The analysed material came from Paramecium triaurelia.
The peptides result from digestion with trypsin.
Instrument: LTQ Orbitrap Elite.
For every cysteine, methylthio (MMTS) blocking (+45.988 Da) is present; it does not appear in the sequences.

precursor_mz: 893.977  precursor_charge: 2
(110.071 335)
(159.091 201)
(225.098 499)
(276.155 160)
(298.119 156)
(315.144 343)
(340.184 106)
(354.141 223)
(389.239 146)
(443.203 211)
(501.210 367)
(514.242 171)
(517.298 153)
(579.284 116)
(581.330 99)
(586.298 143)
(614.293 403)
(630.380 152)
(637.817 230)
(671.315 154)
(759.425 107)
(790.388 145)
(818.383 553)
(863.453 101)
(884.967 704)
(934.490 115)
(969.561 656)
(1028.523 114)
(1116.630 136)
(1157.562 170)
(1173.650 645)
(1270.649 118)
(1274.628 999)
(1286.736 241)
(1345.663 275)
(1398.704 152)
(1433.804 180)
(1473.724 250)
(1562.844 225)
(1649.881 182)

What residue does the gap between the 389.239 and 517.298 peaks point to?
Delta = 128.059; match: glutamine (Q) (residue mass 128.059).

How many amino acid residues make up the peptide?
The peptide is 15 residues long.

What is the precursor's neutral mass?
1785.939 Da, calculated as (m/z − 1.00728) × 2.

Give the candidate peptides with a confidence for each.
HSEFIGFPIELQIEK
Chance of being right: 99%

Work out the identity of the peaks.
276.155 [y2] | 389.239 [y3] | 517.298 [y4] | 630.380 [y5] | 759.425 [y6] | 969.561 [y8] | 1116.630 [y9] | 1173.650 [y10] | 1286.736 [y11] | 1433.804 [y12] | 1562.844 [y13] | 1649.881 [y14] | 225.098 [b2] | 354.141 [b3] | 501.210 [b4] | 614.293 [b5] | 671.315 [b6] | 818.383 [b7] | 1028.523 [b9] | 1157.562 [b10] | 579.284 [b10 2+] | 1270.649 [b11] | 1398.704 [b12] | 586.298 [a5] | 790.388 [a7] | 884.967 [precursor-H2O 2+] | 340.184 [int PIE] | 581.330 [int PIELQ] | 110.071 [immonium H]
Likely co-fragmented peptide: WQQAPQDAWQNLFR (2+), giving 315.144 [b2] | 443.203 [b3] | 514.242 [b4] | 863.453 [y6] | 934.490 [y7] | 1274.628 [y10] | 1345.663 [y11] | 1473.724 [y12]